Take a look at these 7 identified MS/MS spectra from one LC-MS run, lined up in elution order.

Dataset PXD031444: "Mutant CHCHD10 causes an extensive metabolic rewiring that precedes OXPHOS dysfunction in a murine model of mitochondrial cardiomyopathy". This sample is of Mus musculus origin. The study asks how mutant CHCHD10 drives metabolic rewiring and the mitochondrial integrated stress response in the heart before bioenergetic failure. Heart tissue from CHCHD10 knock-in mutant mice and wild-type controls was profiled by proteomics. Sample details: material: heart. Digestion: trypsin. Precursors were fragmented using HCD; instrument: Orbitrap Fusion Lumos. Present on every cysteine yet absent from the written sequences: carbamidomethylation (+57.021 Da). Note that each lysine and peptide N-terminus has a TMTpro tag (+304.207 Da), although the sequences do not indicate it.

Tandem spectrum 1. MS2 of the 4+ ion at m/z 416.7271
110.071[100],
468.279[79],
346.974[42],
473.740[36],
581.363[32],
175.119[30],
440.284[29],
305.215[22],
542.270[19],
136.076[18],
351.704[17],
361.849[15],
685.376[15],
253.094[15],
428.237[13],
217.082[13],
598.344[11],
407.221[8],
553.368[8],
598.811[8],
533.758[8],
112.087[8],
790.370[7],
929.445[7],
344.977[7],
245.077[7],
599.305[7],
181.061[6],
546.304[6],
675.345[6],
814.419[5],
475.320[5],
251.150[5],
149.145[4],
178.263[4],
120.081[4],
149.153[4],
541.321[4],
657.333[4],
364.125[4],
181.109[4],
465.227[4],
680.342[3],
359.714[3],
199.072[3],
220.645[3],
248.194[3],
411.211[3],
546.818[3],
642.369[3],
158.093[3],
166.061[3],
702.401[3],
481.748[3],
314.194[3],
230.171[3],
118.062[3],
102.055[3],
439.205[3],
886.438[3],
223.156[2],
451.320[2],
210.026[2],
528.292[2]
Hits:
  YLHDESGLNRR | 99%
Bond coverage: 5 of 10
Labelled peaks:
110.071[100] = imm(H),
468.279[79] = b1+,
346.974[42] = ?,
473.740[36] = y8++,
581.363[32] = b2+,
175.119[30] = y1+,
440.284[29] = a1+,
305.215[22] = whole tag,
542.270[19] = y9++,
136.076[18] = imm(Y),
351.704[17] = y6++,
361.849[15] = y9+++,
685.376[15] = y6-NH3+,
253.094[15] = int(HD),
428.237[13] = y3-NH3+,
217.082[13] = int(ES),
598.344[11] = y5-NH3+,
407.221[8] = y7-H2O++,
553.368[8] = a2+,
598.811[8] = y10++,
533.758[8] = y9-NH3++,
112.087[8] = imm(R-NH3),
790.370[7] = ?,
929.445[7] = y8-NH3+,
344.977[7] = ?,
245.077[7] = int(DE),
599.305[7] = ?,
181.061[6] = ?,
546.304[6] = ?,
675.345[6] = ?,
814.419[5] = y7-NH3+,
475.320[5] = ?,
251.150[5] = int(LH),
149.145[4] = ?,
178.263[4] = ?,
120.081[4] = ?,
149.153[4] = ?,
541.321[4] = y4-NH3+,
657.333[4] = ?,
364.125[4] = ?,
181.109[4] = ?,
465.227[4] = y8-NH3++,
680.342[3] = ?,
359.714[3] = b3++,
199.072[3] = int(ES-H2O),
220.645[3] = ?,
248.194[3] = ?,
411.211[3] = ?,
546.818[3] = ?,
642.369[3] = ?,
158.093[3] = y1-NH3+,
166.061[3] = ?,
702.401[3] = y6+,
481.748[3] = b5++,
314.194[3] = y2-NH3+,
230.171[3] = ?,
118.062[3] = ?,
102.055[3] = imm(E),
439.205[3] = ?,
886.438[3] = ?,
223.156[2] = int(LH-CO),
451.320[2] = ?,
210.026[2] = ?,
528.292[2] = ?

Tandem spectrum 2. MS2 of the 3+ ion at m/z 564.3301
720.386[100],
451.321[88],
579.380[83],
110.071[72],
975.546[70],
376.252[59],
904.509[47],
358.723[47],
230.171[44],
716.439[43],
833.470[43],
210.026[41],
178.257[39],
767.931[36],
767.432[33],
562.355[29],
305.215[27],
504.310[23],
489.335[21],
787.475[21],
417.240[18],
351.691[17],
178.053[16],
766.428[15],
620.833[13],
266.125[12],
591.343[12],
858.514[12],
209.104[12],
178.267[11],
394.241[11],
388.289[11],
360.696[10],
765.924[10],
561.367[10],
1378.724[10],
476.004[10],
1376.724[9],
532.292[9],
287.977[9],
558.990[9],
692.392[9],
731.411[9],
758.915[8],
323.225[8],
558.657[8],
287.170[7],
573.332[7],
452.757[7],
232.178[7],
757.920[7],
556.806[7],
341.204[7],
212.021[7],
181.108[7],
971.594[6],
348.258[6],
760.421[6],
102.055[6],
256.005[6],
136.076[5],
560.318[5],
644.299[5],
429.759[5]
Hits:
  AQSELAAHQK | 99%
Bond coverage: 9 of 9
Labelled peaks:
720.386[100] = b4+,
451.321[88] = y1+,
579.380[83] = y2+,
110.071[72] = imm(H),
975.546[70] = b7+,
376.252[59] = b1+,
904.509[47] = b6+,
358.723[47] = y3++,
230.171[44] = ?,
716.439[43] = y3+,
833.470[43] = b5+,
210.026[41] = ?,
178.257[39] = ?,
767.931[36] = ?,
767.432[33] = ?,
562.355[29] = y2-NH3+,
305.215[27] = whole tag,
504.310[23] = b2+,
489.335[21] = ?,
787.475[21] = y4+,
417.240[18] = ?,
351.691[17] = ?,
178.053[16] = ?,
766.428[15] = ?,
620.833[13] = b9++,
266.125[12] = int(HQ),
591.343[12] = b3+,
858.514[12] = y5+,
209.104[12] = int(AH),
178.267[11] = ?,
394.241[11] = y4++,
388.289[11] = ?,
360.696[10] = ?,
765.924[10] = ?,
561.367[10] = y2-H2O+,
1378.724[10] = ?,
476.004[10] = ?,
1376.724[9] = ?,
532.292[9] = ?,
287.977[9] = ?,
558.990[9] = prec-NH3+++ isotope,
692.392[9] = a4+,
731.411[9] = ?,
758.915[8] = ?,
323.225[8] = ?,
558.657[8] = prec-NH3+++,
287.170[7] = ?,
573.332[7] = b3-H2O+,
452.757[7] = ?,
232.178[7] = ?,
757.920[7] = ?,
556.806[7] = b8++,
341.204[7] = ?,
212.021[7] = ?,
181.108[7] = int(AH-CO),
971.594[6] = y6+,
348.258[6] = a1+,
760.421[6] = ?,
102.055[6] = imm(E),
256.005[6] = ?,
136.076[5] = ?,
560.318[5] = ?,
644.299[5] = ?,
429.759[5] = y5++

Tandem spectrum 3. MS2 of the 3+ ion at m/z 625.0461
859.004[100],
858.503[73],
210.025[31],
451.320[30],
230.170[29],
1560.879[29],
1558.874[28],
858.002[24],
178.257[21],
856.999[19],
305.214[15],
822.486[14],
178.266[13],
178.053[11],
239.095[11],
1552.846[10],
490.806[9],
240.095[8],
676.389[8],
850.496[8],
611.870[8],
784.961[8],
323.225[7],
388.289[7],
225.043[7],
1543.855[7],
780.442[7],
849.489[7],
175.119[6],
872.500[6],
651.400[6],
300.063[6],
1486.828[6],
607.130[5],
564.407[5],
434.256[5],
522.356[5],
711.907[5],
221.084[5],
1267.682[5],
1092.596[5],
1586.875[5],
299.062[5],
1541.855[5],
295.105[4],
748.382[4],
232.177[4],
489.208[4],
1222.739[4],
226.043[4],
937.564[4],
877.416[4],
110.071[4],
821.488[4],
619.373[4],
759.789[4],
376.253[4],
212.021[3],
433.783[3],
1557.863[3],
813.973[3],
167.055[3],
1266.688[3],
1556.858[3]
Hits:
  EKNLEEAK | 90%
Bond coverage: 7 of 7
Labelled peaks:
859.004[100] = ?,
858.503[73] = ?,
210.025[31] = ?,
451.320[30] = y1+,
230.170[29] = ?,
1560.879[29] = ?,
1558.874[28] = ?,
858.002[24] = ?,
178.257[21] = ?,
856.999[19] = ?,
305.214[15] = whole tag,
822.486[14] = ?,
178.266[13] = ?,
178.053[11] = ?,
239.095[11] = ?,
1552.846[10] = ?,
490.806[9] = b3++,
240.095[8] = ?,
676.389[8] = b6++,
850.496[8] = ?,
611.870[8] = b5++,
784.961[8] = ?,
323.225[7] = ?,
388.289[7] = ?,
225.043[7] = ?,
1543.855[7] = ?,
780.442[7] = y4+,
849.489[7] = ?,
175.119[6] = ?,
872.500[6] = ?,
651.400[6] = y3+,
300.063[6] = ?,
1486.828[6] = ?,
607.130[5] = ?,
564.407[5] = ?,
434.256[5] = b1+,
522.356[5] = y2+,
711.907[5] = b7++,
221.084[5] = ?,
1267.682[5] = ?,
1092.596[5] = ?,
1586.875[5] = ?,
299.062[5] = ?,
1541.855[5] = ?,
295.105[4] = ?,
748.382[4] = ?,
232.177[4] = ?,
489.208[4] = ?,
1222.739[4] = b5+,
226.043[4] = ?,
937.564[4] = ?,
877.416[4] = ?,
110.071[4] = ?,
821.488[4] = ?,
619.373[4] = prec-NH3+++,
759.789[4] = ?,
376.253[4] = ?,
212.021[3] = ?,
433.783[3] = b2++,
1557.863[3] = ?,
813.973[3] = ?,
167.055[3] = ?,
1266.688[3] = ?,
1556.858[3] = ?

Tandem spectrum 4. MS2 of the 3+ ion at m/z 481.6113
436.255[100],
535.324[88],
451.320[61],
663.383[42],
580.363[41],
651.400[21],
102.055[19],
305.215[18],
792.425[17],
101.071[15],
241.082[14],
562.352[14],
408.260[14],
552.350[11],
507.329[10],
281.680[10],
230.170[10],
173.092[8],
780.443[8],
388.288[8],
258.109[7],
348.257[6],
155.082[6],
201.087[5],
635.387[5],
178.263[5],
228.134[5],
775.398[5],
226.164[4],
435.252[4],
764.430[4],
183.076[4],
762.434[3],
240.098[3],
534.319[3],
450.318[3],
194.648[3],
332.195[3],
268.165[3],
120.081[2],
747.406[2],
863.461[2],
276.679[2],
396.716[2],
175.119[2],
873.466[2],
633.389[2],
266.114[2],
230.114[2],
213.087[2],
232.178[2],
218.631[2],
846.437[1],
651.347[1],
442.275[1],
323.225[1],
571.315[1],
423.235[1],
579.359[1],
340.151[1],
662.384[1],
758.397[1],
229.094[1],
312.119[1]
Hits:
  MVQEAEK | 99%
Bond coverage: 6 of 6
Labelled peaks:
436.255[100] = b1+,
535.324[88] = b2+,
451.320[61] = y1+,
663.383[42] = b3+,
580.363[41] = y2+,
651.400[21] = y3+,
102.055[19] = imm(E),
305.215[18] = whole tag,
792.425[17] = b4+,
101.071[15] = imm(Q),
241.082[14] = ?,
562.352[14] = y2-H2O+,
408.260[14] = a1+,
552.350[11] = ?,
507.329[10] = a2+,
281.680[10] = y2-H2O++,
230.170[10] = ?,
173.092[8] = int(EA-CO),
780.443[8] = y4+,
388.288[8] = ?,
258.109[7] = int(QE),
348.257[6] = ?,
155.082[6] = ?,
201.087[5] = int(EA),
635.387[5] = a3+,
178.263[5] = ?,
228.134[5] = int(VQ),
775.398[5] = b4-NH3+,
226.164[4] = y1++,
435.252[4] = ?,
764.430[4] = a4+,
183.076[4] = int(EA-H2O),
762.434[3] = y4-H2O+,
240.098[3] = int(QE-H2O),
534.319[3] = ?,
450.318[3] = ?,
194.648[3] = ?,
332.195[3] = ?,
268.165[3] = ?,
120.081[2] = ?,
747.406[2] = ?,
863.461[2] = b5+,
276.679[2] = ?,
396.716[2] = ?,
175.119[2] = ?,
873.466[2] = ?,
633.389[2] = y3-H2O+,
266.114[2] = ?,
230.114[2] = int(QE-CO),
213.087[2] = ?,
232.178[2] = ?,
218.631[2] = ?,
846.437[1] = b5-NH3+,
651.347[1] = ?,
442.275[1] = ?,
323.225[1] = ?,
571.315[1] = ?,
423.235[1] = ?,
579.359[1] = ?,
340.151[1] = ?,
662.384[1] = ?,
758.397[1] = ?,
229.094[1] = ?,
312.119[1] = ?

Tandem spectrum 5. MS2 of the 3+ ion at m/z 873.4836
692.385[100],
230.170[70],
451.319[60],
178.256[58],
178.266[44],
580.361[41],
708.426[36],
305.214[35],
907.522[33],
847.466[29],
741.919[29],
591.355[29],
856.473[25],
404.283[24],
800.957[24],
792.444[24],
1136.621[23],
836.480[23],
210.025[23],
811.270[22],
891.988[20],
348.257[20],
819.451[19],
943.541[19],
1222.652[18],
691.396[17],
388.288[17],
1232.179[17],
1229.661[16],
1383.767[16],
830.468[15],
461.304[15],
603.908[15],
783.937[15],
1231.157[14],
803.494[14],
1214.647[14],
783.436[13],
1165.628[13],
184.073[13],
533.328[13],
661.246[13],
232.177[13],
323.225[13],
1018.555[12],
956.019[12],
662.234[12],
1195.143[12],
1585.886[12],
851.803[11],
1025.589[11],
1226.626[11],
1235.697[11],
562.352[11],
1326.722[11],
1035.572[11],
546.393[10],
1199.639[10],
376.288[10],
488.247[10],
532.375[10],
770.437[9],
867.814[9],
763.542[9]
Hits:
  VEKTDSDVTQAQQEK | 90%
Bond coverage: 11 of 14
Labelled peaks:
692.385[100] = b7++,
230.170[70] = ?,
451.319[60] = y1+,
178.256[58] = ?,
178.266[44] = ?,
580.361[41] = y2+,
708.426[36] = y3+,
305.214[35] = whole tag,
907.522[33] = y5+,
847.466[29] = b10-H2O++,
741.919[29] = b8++,
591.355[29] = b5++,
856.473[25] = b10++,
404.283[24] = b1+,
800.957[24] = ?,
792.444[24] = b9++,
1136.621[23] = y7+,
836.480[23] = y4+,
210.025[23] = ?,
811.270[22] = ?,
891.988[20] = b11++,
348.257[20] = ?,
819.451[19] = y4-NH3+,
943.541[19] = ?,
1222.652[18] = ?,
691.396[17] = y3-NH3+,
388.288[17] = ?,
1232.179[17] = ?,
1229.661[16] = ?,
1383.767[16] = b7+,
830.468[15] = ?,
461.304[15] = ?,
603.908[15] = ?,
783.937[15] = b9-NH3++,
1231.157[14] = ?,
803.494[14] = ?,
1214.647[14] = ?,
783.436[13] = b9-H2O++,
1165.628[13] = ?,
184.073[13] = ?,
533.328[13] = b2+,
661.246[13] = ?,
232.177[13] = ?,
323.225[13] = ?,
1018.555[12] = y6-NH3+,
956.019[12] = b12++,
662.234[12] = ?,
1195.143[12] = ?,
1585.886[12] = ?,
851.803[11] = ?,
1025.589[11] = ?,
1226.626[11] = ?,
1235.697[11] = y8+,
562.352[11] = y2-H2O+,
1326.722[11] = ?,
1035.572[11] = y6+,
546.393[10] = ?,
1199.639[10] = ?,
376.288[10] = a1+,
488.247[10] = ?,
532.375[10] = ?,
770.437[9] = ?,
867.814[9] = prec-NH3+++,
763.542[9] = ?

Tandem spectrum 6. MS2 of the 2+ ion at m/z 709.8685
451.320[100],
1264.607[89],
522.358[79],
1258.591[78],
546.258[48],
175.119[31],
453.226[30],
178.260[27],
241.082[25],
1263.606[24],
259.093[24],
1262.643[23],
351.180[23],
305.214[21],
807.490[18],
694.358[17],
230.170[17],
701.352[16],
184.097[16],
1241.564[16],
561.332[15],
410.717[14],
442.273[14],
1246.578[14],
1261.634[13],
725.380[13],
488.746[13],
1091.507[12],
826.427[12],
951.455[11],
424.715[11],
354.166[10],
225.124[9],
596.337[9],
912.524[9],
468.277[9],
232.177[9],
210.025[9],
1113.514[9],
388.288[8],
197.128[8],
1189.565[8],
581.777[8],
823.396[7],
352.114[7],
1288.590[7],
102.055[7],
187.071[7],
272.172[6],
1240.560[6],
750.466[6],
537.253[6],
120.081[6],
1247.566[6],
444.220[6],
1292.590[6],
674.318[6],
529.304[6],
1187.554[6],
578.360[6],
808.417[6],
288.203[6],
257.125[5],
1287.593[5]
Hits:
  YQETMSSIR | 90%
Bond coverage: 6 of 8
Labelled peaks:
451.320[100] = ?,
1264.607[89] = ?,
522.358[79] = ?,
1258.591[78] = ?,
546.258[48] = ?,
175.119[31] = y1+,
453.226[30] = ?,
178.260[27] = ?,
241.082[25] = ?,
1263.606[24] = ?,
259.093[24] = ?,
1262.643[23] = ?,
351.180[23] = ?,
305.214[21] = whole tag,
807.490[18] = ?,
694.358[17] = y6+,
230.170[17] = ?,
701.352[16] = prec-NH3++,
184.097[16] = ?,
1241.564[16] = ?,
561.332[15] = ?,
410.717[14] = ?,
442.273[14] = ?,
1246.578[14] = ?,
1261.634[13] = ?,
725.380[13] = b3+,
488.746[13] = ?,
1091.507[12] = ?,
826.427[12] = b4+,
951.455[11] = y8+,
424.715[11] = ?,
354.166[10] = ?,
225.124[9] = ?,
596.337[9] = b2+,
912.524[9] = ?,
468.277[9] = b1+,
232.177[9] = ?,
210.025[9] = ?,
1113.514[9] = b7-H2O+,
388.288[8] = ?,
197.128[8] = ?,
1189.565[8] = ?,
581.777[8] = ?,
823.396[7] = y7+,
352.114[7] = ?,
1288.590[7] = ?,
102.055[7] = imm(E),
187.071[7] = ?,
272.172[6] = ?,
1240.560[6] = ?,
750.466[6] = ?,
537.253[6] = ?,
120.081[6] = ?,
1247.566[6] = ?,
444.220[6] = ?,
1292.590[6] = ?,
674.318[6] = ?,
529.304[6] = ?,
1187.554[6] = ?,
578.360[6] = ?,
808.417[6] = b4-H2O+,
288.203[6] = y2+,
257.125[5] = ?,
1287.593[5] = ?

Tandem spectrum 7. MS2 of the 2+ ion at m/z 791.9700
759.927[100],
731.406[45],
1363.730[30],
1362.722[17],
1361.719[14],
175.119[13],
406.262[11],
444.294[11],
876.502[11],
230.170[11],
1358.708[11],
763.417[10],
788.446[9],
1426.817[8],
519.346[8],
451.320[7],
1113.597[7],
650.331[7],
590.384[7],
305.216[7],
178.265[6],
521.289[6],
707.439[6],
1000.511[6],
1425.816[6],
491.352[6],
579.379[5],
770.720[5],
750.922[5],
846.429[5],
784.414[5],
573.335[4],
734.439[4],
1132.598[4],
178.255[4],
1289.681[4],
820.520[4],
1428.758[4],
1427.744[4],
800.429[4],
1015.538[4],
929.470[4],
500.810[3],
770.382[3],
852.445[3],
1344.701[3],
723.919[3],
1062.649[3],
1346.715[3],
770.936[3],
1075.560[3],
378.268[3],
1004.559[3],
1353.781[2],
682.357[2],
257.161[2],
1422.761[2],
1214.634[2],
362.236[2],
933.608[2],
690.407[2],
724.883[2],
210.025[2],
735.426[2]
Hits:
  TDELIQQK | 99%
Bond coverage: 7 of 7
Labelled peaks:
759.927[100] = ?,
731.406[45] = ?,
1363.730[30] = ?,
1362.722[17] = ?,
1361.719[14] = ?,
175.119[13] = ?,
406.262[11] = b1+,
444.294[11] = ?,
876.502[11] = b5+,
230.170[11] = ?,
1358.708[11] = ?,
763.417[10] = b4+,
788.446[9] = ?,
1426.817[8] = ?,
519.346[8] = ?,
451.320[7] = y1+,
1113.597[7] = ?,
650.331[7] = b3+,
590.384[7] = ?,
305.216[7] = whole tag,
178.265[6] = ?,
521.289[6] = b2+,
707.439[6] = y3+,
1000.511[6] = ?,
1425.816[6] = ?,
491.352[6] = ?,
579.379[5] = y2+,
770.720[5] = ?,
750.922[5] = ?,
846.429[5] = ?,
784.414[5] = ?,
573.335[4] = ?,
734.439[4] = ?,
1132.598[4] = ?,
178.255[4] = ?,
1289.681[4] = ?,
820.520[4] = y4+,
1428.758[4] = ?,
1427.744[4] = ?,
800.429[4] = ?,
1015.538[4] = ?,
929.470[4] = ?,
500.810[3] = ?,
770.382[3] = ?,
852.445[3] = ?,
1344.701[3] = ?,
723.919[3] = ?,
1062.649[3] = y6+,
1346.715[3] = ?,
770.936[3] = ?,
1075.560[3] = ?,
378.268[3] = a1+,
1004.559[3] = b6+,
1353.781[2] = ?,
682.357[2] = ?,
257.161[2] = ?,
1422.761[2] = ?,
1214.634[2] = ?,
362.236[2] = ?,
933.608[2] = y5+,
690.407[2] = y3-NH3+,
724.883[2] = ?,
210.025[2] = ?,
735.426[2] = a4+